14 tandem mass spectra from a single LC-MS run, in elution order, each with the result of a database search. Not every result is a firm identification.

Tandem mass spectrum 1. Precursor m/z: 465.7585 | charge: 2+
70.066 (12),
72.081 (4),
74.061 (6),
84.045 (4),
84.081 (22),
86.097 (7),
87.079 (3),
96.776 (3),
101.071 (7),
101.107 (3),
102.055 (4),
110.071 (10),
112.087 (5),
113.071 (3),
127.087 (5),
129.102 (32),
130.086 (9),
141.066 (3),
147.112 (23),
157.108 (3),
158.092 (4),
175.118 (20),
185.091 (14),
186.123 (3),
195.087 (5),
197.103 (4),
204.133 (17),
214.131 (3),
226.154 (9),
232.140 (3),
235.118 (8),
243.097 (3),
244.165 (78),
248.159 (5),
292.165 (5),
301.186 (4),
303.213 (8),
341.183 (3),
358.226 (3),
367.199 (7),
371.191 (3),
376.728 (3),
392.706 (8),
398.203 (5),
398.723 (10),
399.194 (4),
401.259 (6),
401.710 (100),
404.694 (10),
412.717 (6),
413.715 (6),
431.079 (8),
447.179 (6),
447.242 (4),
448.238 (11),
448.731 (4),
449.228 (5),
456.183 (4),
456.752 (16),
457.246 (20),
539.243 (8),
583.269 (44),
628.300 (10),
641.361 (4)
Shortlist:
1. GRVEADRK [medium, 75%]
What each peak is: {"V immonium": 72.081, "E-H2O immonium": 84.045, "K-NH3 immonium": 84.081, "K immonium": 101.107, "E immonium": 102.055, "R-NH3 immonium": 112.087, "y1-H2O": 129.102, "y1-NH3": 130.086, "y1": 147.112, "b2-NH3": 197.103, "b2": 214.131, "y2": 303.213, "b7^2": 392.706, "parent-H2O^2": 456.752, "parent-NH3^2": 457.246, "b6": 628.300}

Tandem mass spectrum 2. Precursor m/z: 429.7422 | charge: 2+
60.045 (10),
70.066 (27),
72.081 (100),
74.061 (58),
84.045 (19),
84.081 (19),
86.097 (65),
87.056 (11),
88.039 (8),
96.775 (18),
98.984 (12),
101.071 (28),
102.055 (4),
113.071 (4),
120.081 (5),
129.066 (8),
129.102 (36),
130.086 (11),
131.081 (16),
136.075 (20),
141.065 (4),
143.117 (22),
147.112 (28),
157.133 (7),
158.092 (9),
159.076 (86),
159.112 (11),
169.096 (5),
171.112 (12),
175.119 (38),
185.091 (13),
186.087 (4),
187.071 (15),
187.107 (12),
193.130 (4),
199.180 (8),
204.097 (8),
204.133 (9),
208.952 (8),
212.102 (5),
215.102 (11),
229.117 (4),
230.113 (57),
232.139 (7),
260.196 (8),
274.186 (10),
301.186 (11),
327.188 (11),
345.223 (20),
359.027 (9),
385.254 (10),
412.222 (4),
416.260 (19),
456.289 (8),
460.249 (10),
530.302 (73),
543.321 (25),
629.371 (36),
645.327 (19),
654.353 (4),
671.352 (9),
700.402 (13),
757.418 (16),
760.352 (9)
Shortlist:
1. QTVNAAVR [medium, 70%]
2. QVTNAAVR [very low, 5%]
These differ by one swap of neighbours.
What each peak is (top candidate): {"V immonium": 72.081, "T immonium": 74.061, "Q-NH3 immonium": 84.045, "N immonium": 87.056, "a1": 101.071, "y1-NH3": 158.092, "y1": 175.119, "b2-H2O": 212.102, "b2": 230.113, "y2": 274.186, "a3": 301.186, "y3": 345.223, "y4": 416.260, "y5": 530.302, "y6": 629.371}

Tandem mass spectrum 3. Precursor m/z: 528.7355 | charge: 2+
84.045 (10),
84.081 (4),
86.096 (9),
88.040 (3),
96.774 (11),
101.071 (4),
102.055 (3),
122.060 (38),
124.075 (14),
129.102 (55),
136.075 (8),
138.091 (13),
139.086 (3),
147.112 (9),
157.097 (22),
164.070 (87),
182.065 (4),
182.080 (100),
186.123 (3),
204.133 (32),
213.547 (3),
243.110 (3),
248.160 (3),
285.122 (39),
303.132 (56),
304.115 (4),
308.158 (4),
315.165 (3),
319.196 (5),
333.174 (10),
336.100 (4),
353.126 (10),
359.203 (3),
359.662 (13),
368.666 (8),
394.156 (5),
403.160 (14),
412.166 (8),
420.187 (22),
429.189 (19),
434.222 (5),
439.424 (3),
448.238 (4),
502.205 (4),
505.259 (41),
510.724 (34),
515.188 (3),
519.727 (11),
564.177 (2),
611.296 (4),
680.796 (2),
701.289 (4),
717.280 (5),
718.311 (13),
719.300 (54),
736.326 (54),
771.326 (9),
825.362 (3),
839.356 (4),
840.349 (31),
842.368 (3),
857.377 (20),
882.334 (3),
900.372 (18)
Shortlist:
1. GVEC[Carbamidomethyl]YEATK [fairly high, 90%]
Monoisotopic mass: 1055.4594 Da | Share of listed intensity explained: 17% | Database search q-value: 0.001 | Stretches of unproven order: G1-V2
What each peak is: {"E-H2O immonium": 84.045, "K-NH3 immonium": 84.081, "E immonium": 102.055, "a2": 129.102, "Y immonium": 136.075, "b2-H2O": 139.086, "y1": 147.112, "b2": 157.097, "y2": 248.160, "y3": 319.196, "y4": 448.238, "parent-H2O^2": 519.727, "y5": 611.296, "y6": 771.326, "y7": 900.372}

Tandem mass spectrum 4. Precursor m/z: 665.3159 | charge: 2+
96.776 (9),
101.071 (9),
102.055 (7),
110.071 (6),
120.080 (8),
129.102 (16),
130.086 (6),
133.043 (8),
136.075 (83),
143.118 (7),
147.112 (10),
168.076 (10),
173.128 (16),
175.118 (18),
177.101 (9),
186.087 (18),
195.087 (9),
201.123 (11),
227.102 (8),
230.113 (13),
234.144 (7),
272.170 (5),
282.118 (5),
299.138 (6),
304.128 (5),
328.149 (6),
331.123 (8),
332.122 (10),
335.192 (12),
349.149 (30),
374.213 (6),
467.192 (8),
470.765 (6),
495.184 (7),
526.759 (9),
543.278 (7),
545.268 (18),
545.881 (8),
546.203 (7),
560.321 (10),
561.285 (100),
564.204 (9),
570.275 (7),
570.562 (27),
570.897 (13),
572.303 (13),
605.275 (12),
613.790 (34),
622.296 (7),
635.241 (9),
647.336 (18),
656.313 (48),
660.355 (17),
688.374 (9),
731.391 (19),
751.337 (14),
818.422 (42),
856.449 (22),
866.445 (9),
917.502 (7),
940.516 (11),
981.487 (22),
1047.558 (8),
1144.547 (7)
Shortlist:
1. QGYYSAVPETSK [high, 99%]
Monoisotopic mass: 1328.6248 Da | Share of listed intensity explained: 55% | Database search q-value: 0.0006 | Stretches of unproven order: Q1-G2, P8-E9
What each peak is: {"a1": 101.071, "E immonium": 102.055, "y1-H2O": 129.102, "y1-NH3": 130.086, "Y immonium": 136.075, "y1": 147.112, "b2-H2O": 168.076, "b2": 186.087, "internal PE": 227.102, "y2": 234.144, "internal PET": 328.149, "b3-NH3": 332.122, "y3": 335.192, "b3": 349.149, "b4-NH3": 495.184, "y5-H2O": 543.278, "y5": 561.285, "parent-H2O^2": 656.313, "y6": 660.355, "y7": 731.391, "b7-H2O": 751.337, "y8": 818.422, "y9": 981.487, "y10": 1144.547}

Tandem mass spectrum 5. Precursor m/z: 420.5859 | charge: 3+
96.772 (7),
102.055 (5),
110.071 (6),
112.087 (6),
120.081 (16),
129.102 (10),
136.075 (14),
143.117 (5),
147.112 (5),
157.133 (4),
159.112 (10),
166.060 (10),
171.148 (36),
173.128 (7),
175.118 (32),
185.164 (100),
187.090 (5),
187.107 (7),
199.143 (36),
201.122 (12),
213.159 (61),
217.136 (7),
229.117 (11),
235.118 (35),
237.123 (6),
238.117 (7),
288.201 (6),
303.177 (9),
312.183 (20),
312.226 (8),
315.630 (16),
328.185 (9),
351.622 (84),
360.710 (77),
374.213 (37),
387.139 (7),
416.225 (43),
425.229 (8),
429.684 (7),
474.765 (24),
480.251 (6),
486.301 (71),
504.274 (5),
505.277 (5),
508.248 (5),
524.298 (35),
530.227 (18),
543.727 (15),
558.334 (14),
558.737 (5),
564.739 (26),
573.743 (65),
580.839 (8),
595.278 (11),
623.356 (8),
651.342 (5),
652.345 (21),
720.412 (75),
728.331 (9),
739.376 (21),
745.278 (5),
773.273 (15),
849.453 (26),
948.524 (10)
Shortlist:
1. VLVVEPHPTLR [high, 99%]
Monoisotopic mass: 1258.7398 Da | Share of listed intensity explained: 60% | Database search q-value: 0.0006 | Stretches of unproven order: P8-T9
What each peak is: {"E immonium": 102.055, "H immonium": 110.071, "R-NH3 immonium": 112.087, "internal VV-CO": 171.148, "y1": 175.118, "a2": 185.164, "internal VV": 199.143, "internal VE-CO": 201.122, "b2": 213.159, "internal VE": 229.117, "internal PH": 235.118, "y2": 288.201, "y5-H2O^2": 303.177, "y5^2": 312.183, "b3": 312.226, "internal VVE": 328.185, "y6^2": 360.710, "y7-H2O^2": 416.225, "y7^2": 425.229, "y8^2": 474.765, "y4": 486.301, "y9^2": 524.298, "y10^2": 580.839, "y5": 623.356, "y6": 720.412, "y7": 849.453, "y8": 948.524}

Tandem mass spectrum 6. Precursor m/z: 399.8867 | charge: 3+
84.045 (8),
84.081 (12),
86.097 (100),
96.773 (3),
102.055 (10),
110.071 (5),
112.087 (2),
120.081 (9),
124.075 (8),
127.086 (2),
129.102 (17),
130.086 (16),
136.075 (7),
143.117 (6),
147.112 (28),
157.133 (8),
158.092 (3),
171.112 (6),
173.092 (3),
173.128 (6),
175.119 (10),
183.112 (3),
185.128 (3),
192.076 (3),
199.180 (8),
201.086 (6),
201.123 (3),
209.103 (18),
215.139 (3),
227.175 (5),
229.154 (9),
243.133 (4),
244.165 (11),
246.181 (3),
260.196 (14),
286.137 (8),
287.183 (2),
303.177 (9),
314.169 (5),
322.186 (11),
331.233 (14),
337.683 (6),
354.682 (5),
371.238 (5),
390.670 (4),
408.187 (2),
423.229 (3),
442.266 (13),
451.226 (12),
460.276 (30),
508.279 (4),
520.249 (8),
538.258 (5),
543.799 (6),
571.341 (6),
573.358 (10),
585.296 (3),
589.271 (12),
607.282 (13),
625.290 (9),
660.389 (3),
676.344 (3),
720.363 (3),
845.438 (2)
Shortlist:
1. AHLESSLEALK [high, 99%]
Monoisotopic mass: 1196.6401 Da | Share of listed intensity explained: 69% | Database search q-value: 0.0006 | Stretches of unproven order: A1-H2
What each peak is: {"E-H2O immonium": 84.045, "K-NH3 immonium": 84.081, "L/I immonium": 86.097, "E immonium": 102.055, "H immonium": 110.071, "y1-H2O": 129.102, "y1-NH3": 130.086, "y1": 147.112, "internal AL-CO": 157.133, "internal EA-CO": 173.092, "internal SL-CO": 173.128, "internal SL-H2O": 183.112, "internal AL": 185.128, "internal EA": 201.086, "internal SL": 201.123, "b2": 209.103, "internal LE-CO": 215.139, "internal LE": 243.133, "y2": 260.196, "y5^2": 287.183, "internal LEA": 314.169, "b3": 322.186, "y3": 331.233, "y4-H2O": 442.266, "b4": 451.226, "y4": 460.276, "b5-H2O": 520.249, "b5": 538.258, "y5": 573.358, "b6-H2O": 607.282, "b6": 625.290, "y6": 660.389, "b7-H2O": 720.363}

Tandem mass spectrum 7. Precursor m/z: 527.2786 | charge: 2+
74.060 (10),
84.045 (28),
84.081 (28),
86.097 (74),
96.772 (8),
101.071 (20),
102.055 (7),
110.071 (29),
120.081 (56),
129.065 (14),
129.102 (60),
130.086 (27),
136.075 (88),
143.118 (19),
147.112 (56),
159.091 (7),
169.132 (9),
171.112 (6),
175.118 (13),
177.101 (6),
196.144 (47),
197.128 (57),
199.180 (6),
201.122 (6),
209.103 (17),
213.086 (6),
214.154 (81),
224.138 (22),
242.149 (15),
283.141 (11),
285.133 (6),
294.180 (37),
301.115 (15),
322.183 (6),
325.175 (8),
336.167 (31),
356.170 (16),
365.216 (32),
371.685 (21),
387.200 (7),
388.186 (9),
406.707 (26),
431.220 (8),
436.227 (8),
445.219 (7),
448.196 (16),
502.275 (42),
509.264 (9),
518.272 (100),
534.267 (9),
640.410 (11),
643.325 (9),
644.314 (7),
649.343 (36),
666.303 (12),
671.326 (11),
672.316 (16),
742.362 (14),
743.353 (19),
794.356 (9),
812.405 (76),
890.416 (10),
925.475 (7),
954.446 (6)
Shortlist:
1. QIYFHAFK [high, 99%]
Monoisotopic mass: 1052.5444 Da | Share of listed intensity explained: 77% | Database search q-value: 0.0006 | Stretches of unproven order: Q1-I2
What each peak is: {"Q-NH3 immonium": 84.045, "K-NH3 immonium": 84.081, "L/I immonium": 86.097, "a1": 101.071, "H immonium": 110.071, "F immonium": 120.081, "y1-H2O": 129.102, "y1-NH3": 130.086, "Y immonium": 136.075, "y1": 147.112, "internal HA": 209.103, "a2": 214.154, "b2-H2O": 224.138, "b2": 242.149, "internal FH": 285.133, "y2": 294.180, "y5^2": 325.175, "b5-H2O^2": 336.167, "internal FHA": 356.170, "y3": 365.216, "b6-H2O^2": 371.685, "b3-H2O": 387.200, "b3-NH3": 388.186, "y6^2": 406.707, "b7-H2O^2": 445.219, "internal YFH": 448.196, "y4": 502.275, "parent-H2O^2": 518.272, "b4-H2O": 534.267, "y5": 649.343, "b5-H2O": 671.326, "b5-NH3": 672.316, "b6-H2O": 742.362, "b6-NH3": 743.353, "y6": 812.405, "b7-NH3": 890.416}

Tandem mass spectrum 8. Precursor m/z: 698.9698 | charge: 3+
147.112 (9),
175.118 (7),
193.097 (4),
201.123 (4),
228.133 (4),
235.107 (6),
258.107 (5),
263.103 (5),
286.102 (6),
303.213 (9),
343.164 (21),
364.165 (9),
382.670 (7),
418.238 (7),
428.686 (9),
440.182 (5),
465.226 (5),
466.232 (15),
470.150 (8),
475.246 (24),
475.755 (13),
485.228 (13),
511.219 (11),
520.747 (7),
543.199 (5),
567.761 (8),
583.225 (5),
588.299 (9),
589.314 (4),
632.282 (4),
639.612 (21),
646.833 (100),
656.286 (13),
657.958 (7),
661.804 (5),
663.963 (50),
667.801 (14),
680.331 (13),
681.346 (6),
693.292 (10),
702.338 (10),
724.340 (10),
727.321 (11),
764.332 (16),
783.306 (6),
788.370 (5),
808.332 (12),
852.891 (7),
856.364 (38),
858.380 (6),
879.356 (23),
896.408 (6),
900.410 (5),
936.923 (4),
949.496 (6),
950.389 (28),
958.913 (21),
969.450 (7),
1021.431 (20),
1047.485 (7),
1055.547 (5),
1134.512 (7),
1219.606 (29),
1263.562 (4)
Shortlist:
1. [Acetyl]-M[Oxidation]DSQQLADLAAEAC[Carbamidomethyl]DDRK [fairly high, 90%]
Monoisotopic mass: 2093.8994 Da | Share of listed intensity explained: 12% | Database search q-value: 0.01 | Stretches of unproven order: M1-Q4, D8-E12, C14-D15
What each peak is: {"y1": 147.112, "y2": 303.213, "y6^2": 382.670, "y3": 418.238, "y11^2": 632.282, "y12^2": 667.801, "y5": 693.292, "y13^2": 724.340, "y6": 764.332, "y14^2": 788.370, "y11": 1263.562}

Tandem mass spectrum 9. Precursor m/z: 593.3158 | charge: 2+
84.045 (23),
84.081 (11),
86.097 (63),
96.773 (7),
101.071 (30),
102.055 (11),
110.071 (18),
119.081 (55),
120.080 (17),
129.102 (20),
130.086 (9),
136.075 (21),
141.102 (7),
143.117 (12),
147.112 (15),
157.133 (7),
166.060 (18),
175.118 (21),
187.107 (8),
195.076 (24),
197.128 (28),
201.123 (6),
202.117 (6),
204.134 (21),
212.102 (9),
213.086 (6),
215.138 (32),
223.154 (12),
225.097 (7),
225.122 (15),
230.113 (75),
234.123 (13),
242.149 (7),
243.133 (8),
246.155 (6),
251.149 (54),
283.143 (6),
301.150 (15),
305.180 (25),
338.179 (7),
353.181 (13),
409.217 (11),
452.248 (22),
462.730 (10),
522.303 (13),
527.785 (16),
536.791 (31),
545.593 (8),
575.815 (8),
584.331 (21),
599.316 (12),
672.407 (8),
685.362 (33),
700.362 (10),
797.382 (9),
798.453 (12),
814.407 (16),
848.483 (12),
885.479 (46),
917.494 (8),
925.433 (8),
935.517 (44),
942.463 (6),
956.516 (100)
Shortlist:
1. TQASLYLYAR [high, 99%]
Monoisotopic mass: 1184.6190 Da | Share of listed intensity explained: 40% | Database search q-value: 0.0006 | Stretches of unproven order: T1-Q2
What each peak is: {"Q-NH3 immonium": 84.045, "L/I immonium": 86.097, "Q immonium": 101.071, "Y immonium": 136.075, "y1": 175.118, "a2": 202.117, "b2-H2O": 212.102, "b2-NH3": 213.086, "b2": 230.113, "y2": 246.155, "b3-H2O": 283.143, "b3": 301.150, "y3": 409.217, "y4": 522.303, "y5": 685.362, "y6": 798.453, "y7": 885.479, "y8": 956.516}

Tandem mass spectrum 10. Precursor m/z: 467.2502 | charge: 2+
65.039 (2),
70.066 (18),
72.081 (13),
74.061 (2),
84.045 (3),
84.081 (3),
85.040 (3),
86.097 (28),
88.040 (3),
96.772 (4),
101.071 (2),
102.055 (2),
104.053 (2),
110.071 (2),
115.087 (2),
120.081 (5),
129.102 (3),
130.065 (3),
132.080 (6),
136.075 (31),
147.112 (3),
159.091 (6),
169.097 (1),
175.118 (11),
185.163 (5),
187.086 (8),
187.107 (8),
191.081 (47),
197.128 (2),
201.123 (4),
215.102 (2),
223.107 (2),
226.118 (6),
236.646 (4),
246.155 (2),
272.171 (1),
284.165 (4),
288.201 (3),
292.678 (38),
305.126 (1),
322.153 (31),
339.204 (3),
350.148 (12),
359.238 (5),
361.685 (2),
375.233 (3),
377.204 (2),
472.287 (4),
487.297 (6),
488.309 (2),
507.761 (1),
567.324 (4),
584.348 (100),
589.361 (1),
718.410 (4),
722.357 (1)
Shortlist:
1. YWPQIAR [high, 98%]
Monoisotopic mass: 932.4868 Da | Share of listed intensity explained: 65% | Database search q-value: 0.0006 | Stretches of unproven order: Y1-W2
What each peak is: {"P immonium": 70.066, "Q-NH3 immonium": 84.045, "L/I immonium": 86.097, "Q immonium": 101.071, "Y immonium": 136.075, "W immonium": 159.091, "y1": 175.118, "internal PQ": 226.118, "y2": 246.155, "y5-NH3^2": 284.165, "y5^2": 292.678, "a2": 322.153, "b2": 350.148, "y3": 359.238, "y6-NH3^2": 377.204, "y4": 487.297, "y5-NH3": 567.324, "y5": 584.348}

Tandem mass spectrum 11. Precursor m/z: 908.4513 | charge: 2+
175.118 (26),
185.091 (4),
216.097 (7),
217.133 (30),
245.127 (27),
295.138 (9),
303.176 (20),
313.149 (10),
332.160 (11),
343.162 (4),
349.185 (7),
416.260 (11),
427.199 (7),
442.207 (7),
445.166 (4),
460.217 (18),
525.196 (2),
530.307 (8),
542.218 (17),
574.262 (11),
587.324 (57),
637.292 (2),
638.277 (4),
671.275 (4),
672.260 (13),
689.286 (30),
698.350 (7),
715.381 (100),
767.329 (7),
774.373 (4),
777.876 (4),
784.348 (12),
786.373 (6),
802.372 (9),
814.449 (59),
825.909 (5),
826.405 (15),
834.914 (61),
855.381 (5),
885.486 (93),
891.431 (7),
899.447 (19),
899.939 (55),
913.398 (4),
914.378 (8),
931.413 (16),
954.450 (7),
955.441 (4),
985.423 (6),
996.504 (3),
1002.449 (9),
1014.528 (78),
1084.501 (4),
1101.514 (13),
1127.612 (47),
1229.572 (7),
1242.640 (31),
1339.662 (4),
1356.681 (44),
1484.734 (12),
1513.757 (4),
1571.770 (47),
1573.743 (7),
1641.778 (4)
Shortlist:
1. FPSQNDLEAVQGNIQR [high, 99%]
Monoisotopic mass: 1814.8911 Da | Share of listed intensity explained: 92% | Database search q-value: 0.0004 | Stretches of unproven order: none
What each peak is: {"y1": 175.118, "internal PS": 185.091, "internal SQ": 216.097, "a2": 217.133, "b2": 245.127, "internal PSQ-H2O": 295.138, "y2": 303.176, "internal PSQ": 313.149, "b3": 332.160, "internal NDL": 343.162, "y3": 416.260, "b4-H2O": 442.207, "internal SQND": 445.166, "b4": 460.217, "y4": 530.307, "internal PSQND": 542.218, "b5": 574.262, "y5": 587.324, "b6-H2O": 671.275, "b6-NH3": 672.260, "b6": 689.286, "y6-NH3": 698.350, "y6": 715.381, "a7": 774.373, "y14-NH3^2": 777.876, "b7": 802.372, "y7": 814.449, "y15-H2O^2": 825.909, "y15-NH3^2": 826.405, "y15^2": 834.914, "y8": 885.486, "parent-H2O^2": 899.447, "parent-NH3^2": 899.939, "b8-H2O": 913.398, "b8-NH3": 914.378, "b8": 931.413, "b9-NH3": 985.423, "b9": 1002.449, "y9": 1014.528, "b10": 1101.514, "y10": 1127.612, "b11": 1229.572, "y11": 1242.640, "y12-NH3": 1339.662, "y12": 1356.681, "y13": 1484.734, "y14": 1571.770, "b15": 1641.778}

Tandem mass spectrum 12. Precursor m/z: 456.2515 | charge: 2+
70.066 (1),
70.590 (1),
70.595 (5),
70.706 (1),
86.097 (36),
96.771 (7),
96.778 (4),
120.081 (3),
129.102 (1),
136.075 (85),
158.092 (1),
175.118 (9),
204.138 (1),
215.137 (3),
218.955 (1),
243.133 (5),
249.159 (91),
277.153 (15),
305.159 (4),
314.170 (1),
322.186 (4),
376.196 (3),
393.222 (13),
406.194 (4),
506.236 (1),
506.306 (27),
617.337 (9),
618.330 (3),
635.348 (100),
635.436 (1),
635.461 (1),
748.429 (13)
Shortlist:
1. YIELAFR [high, 99%]
Monoisotopic mass: 910.4913 Da | Share of listed intensity explained: 93% | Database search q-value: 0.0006 | Stretches of unproven order: none
What each peak is: {"L/I immonium": 86.097, "F immonium": 120.081, "Y immonium": 136.075, "y1-NH3": 158.092, "y1": 175.118, "internal IE-CO": 215.137, "internal IE": 243.133, "a2": 249.159, "b2": 277.153, "y2-NH3": 305.159, "internal ELA": 314.170, "y2": 322.186, "y3-NH3": 376.196, "y3": 393.222, "b3": 406.194, "y4": 506.306, "y5-H2O": 617.337, "y5": 635.348, "y6": 748.429}

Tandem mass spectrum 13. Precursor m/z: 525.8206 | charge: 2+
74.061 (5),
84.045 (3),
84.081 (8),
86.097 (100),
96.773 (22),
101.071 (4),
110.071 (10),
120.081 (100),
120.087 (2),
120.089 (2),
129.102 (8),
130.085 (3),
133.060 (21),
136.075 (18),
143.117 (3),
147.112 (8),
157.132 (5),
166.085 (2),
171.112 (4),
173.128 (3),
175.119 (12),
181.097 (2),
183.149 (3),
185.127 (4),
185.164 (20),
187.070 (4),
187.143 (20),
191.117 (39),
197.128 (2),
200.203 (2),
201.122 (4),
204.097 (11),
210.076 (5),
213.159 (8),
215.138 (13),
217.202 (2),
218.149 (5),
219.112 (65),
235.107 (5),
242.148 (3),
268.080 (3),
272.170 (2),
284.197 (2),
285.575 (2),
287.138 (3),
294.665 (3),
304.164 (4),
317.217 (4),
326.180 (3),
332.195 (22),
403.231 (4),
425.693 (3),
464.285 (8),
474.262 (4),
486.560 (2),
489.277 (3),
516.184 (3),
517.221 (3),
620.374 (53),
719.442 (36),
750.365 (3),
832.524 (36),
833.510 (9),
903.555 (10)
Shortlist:
1. FALVGVFVAK [high, 99%]
Monoisotopic mass: 1049.6274 Da | Share of listed intensity explained: 72% | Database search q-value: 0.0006 | Stretches of unproven order: G5-V6
What each peak is: {"K-NH3 immonium": 84.081, "L/I immonium": 86.097, "F immonium": 120.081, "y1-H2O": 129.102, "y1-NH3": 130.085, "internal VA-CO": 143.117, "y1": 147.112, "internal AL-CO": 157.132, "internal VA": 171.112, "internal AL": 185.127, "internal LV-CO": 185.164, "a2": 191.117, "y2-NH3": 201.122, "internal LV": 213.159, "y2": 218.149, "b2": 219.112, "internal ALV": 284.197, "internal GVF": 304.164, "y3": 317.217, "b3": 332.195, "internal VGVF": 403.231, "y4": 464.285, "y6": 620.374, "y7": 719.442, "y8": 832.524, "y9": 903.555}

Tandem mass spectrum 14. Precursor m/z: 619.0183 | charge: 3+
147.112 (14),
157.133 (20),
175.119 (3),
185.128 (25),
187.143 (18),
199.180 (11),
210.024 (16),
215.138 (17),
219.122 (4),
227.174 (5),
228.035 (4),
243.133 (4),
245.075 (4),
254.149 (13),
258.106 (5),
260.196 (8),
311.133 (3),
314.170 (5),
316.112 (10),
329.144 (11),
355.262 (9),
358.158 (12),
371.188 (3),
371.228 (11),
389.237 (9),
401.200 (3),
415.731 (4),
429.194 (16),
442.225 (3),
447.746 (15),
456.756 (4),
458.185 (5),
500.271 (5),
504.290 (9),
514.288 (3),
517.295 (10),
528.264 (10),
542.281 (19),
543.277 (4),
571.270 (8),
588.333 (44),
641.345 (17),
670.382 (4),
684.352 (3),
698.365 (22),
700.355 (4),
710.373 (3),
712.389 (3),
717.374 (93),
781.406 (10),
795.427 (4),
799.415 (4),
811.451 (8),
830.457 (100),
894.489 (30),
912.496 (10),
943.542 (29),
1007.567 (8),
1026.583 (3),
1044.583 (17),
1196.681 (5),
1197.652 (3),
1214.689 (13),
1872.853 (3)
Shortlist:
1. LAEDIVGLTLLEAQELK [high, 99%]
Monoisotopic mass: 1854.0350 Da | Share of listed intensity explained: 83% | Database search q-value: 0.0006 | Stretches of unproven order: L1-A2
What each peak is: {"y1": 147.112, "a2": 157.133, "b2": 185.128, "internal LT-CO": 187.143, "internal LL-CO": 199.180, "internal LT": 215.138, "internal LL": 227.174, "internal LE": 243.133, "internal ED": 245.075, "internal QE": 258.106, "y2": 260.196, "internal EAQ-H2O": 311.133, "b3": 314.170, "internal AED": 316.112, "internal EAQ": 329.144, "internal EDI": 358.158, "internal QEL": 371.188, "y3-H2O": 371.228, "y3": 389.237, "a4": 401.200, "y7^2": 415.731, "b4": 429.194, "internal LEAQ": 442.225, "internal EAQE": 458.185, "y4-NH3": 500.271, "y9-NH3^2": 514.288, "y4": 517.295, "b5": 542.281, "y5": 588.333, "b6": 641.345, "b7": 698.365, "y6-NH3": 700.355, "y6": 717.374, "b8": 811.451, "y7": 830.457, "b9-H2O": 894.489, "b9": 912.496, "y8": 943.542, "b10-H2O": 1007.567, "y9-H2O": 1026.583, "y9": 1044.583, "y11-H2O": 1196.681, "y11-NH3": 1197.652, "y11": 1214.689}

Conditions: The digest was prepared with trypsin. Precursors were fragmented using HCD; instrument: Q Exactive.